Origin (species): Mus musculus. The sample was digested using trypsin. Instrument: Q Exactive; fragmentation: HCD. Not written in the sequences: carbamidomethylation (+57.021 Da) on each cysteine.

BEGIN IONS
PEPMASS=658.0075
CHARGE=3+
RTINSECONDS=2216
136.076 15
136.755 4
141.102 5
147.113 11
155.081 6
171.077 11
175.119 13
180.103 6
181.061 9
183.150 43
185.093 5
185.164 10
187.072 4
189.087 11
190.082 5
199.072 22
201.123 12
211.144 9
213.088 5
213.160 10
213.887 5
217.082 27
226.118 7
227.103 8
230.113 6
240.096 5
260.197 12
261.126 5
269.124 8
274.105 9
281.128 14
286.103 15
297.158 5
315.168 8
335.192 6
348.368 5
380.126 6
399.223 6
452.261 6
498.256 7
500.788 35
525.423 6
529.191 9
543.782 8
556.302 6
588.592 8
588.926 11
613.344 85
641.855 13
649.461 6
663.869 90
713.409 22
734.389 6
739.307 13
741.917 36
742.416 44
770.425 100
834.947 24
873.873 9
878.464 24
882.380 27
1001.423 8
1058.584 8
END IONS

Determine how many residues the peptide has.
Its length is 19 residues.

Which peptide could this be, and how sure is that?
ESSEGGVTPQPPPRPPSPR (very strong)

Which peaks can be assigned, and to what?
175.12 y1, 180.10 y3(2+), 452.26 y8(2+), 500.79 y9(2+), 613.34 y11(2+), 663.87 y12(2+), 713.41 y13(2+), 741.92 y14(2+), 770.43 y15(2+), 834.95 y16(2+), 878.46 y17(2+), 217.08 b2, 556.30 y10-NH3(2+), 199.07 b2-H2O, 286.10 b3-H2O, 529.19 b6-H2O, 189.09 a2, 185.09 int(PS), 187.07 int(EG), 201.12 int(VT), 226.12 int(PQ), 274.11 int(SEG), 315.17 int(GGVT), 742.42 y14(2+) 13C